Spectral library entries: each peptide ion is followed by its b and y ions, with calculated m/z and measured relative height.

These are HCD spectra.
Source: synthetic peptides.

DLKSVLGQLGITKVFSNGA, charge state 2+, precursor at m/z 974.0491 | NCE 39
(147.076,93) [y2]
(229.118,590) [b2]
(261.119,228) [y3]
(357.213,505) [b3]
(444.245,999) [b4]
(543.314,263) [b5]
(656.398,316) [b6]
(722.383,281) [y7]
(823.431,376) [y8]
(841.478,182) [b8]
(993.536,206) [y10]

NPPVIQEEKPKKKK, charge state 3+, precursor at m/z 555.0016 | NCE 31
(147.113,37) [y1]
(212.103,105) [b2]
(275.208,27) [y2]
(309.156,14) [b3]
(314.729,15) [y5++]
(378.776,21) [y6++]
(403.303,14) [y3]
(408.224,9) [b4]
(443.298,21) [y7++]
(507.819,7) [y8++]
(521.308,4) [b5]
(571.848,29) [y9++]
(628.390,117) [y10++]
(677.924,96) [y11++]
(694.898,7) [b12++]
(726.451,999) [y12++]
(756.545,12) [y6]
(758.946,20) [b13++]
(774.977,48) [y13++]
(885.588,11) [y7]
(907.452,4) [b8]
(1014.631,9) [y8]
(1142.689,12) [y9]
(1255.773,7) [y10]

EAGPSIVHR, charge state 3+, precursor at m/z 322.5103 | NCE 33
(156.593,48) [y2++]
(175.119,629) [y1]
(201.087,6) [b2]
(206.127,63) [y3++]
(262.669,38) [y4++]
(306.185,105) [y5++]
(312.178,500) [y2]
(354.711,115) [y6++]
(383.222,34) [y7++]
(411.246,999) [y3]
(524.330,369) [y4]
(611.362,939) [y5]
(708.415,31) [y6]
(765.437,9) [y7]

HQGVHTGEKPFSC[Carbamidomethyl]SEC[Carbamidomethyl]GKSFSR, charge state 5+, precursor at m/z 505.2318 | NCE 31
(175.119,134) [y1]
(262.151,96) [y2]
(280.140,300) [b5++]
(323.146,58) [b3]
(330.664,100) [b6++]
(341.188,43) [y6++]
(357.849,48) [b10+++]
(406.506,40) [y10+++]
(406.872,54) [b11+++]
(409.219,149) [y3]
(421.203,289) [y7++]
(422.215,443) [b4]
(423.696,78) [b8++]
(485.724,62) [y8++]
(487.744,134) [b9++]
(489.226,91) [b13+++]
(496.251,999) [y4]
(516.891,188) [y13+++]
(518.237,60) [b14+++]
(529.240,293) [y9++]
(559.274,112) [b5]
(559.589,94) [y14+++]
(561.251,110) [b15+++]
(609.255,223) [y10++]
(621.610,158) [y16+++]
(624.346,72) [y5]
(652.772,487) [y11++]
(655.293,473) [y17+++]
(681.368,195) [y6]
(726.306,179) [y12++]
(774.832,354) [y13++]
(841.373,162) [b15++]
(841.398,162) [y7]

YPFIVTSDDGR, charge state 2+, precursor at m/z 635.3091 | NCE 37
(175.119,92) [y1]
(232.140,920) [y2]
(261.123,451) [b2]
(347.167,411) [y3]
(408.192,293) [b3]
(462.194,46) [y4]
(521.276,76) [b4]
(549.226,186) [y5]
(553.777,18) [y10++]
(620.344,7) [b5]
(650.274,671) [y6]
(749.342,999) [y7]
(862.427,646) [y8]
(1009.495,527) [y9]
(1106.548,77) [y10]

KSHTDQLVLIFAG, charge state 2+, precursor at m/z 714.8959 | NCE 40
(147.076,296) [y2]
(216.134,23) [b2]
(294.145,226) [y3]
(349.167,209) [b6++]
(353.193,69) [b3]
(405.709,999) [b7++]
(454.241,52) [b4]
(455.243,811) [b8++]
(511.785,213) [b9++]
(569.268,184) [b5]
(697.326,282) [b6]
(810.410,833) [b7]
(909.479,837) [b8]
(1022.563,673) [b9]
(1135.647,123) [b10]